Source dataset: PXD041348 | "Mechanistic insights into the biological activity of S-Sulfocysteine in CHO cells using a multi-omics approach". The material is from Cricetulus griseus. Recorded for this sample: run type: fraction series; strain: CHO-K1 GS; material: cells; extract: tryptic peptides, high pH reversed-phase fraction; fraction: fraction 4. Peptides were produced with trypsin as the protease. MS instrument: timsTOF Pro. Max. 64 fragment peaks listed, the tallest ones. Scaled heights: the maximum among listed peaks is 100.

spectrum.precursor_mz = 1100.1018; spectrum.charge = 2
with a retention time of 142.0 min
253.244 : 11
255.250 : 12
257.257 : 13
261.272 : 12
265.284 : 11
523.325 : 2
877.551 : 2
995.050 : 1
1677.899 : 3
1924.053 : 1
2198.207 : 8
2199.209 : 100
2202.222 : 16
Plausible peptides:
1. (tmtpro)-FAPPQSAEPWSFVK(tmtpro), 0.60
2. other, 0.40
Measured neutral mass: 2198.189 Da
Annotated peaks: b2 523.325; p 2199.209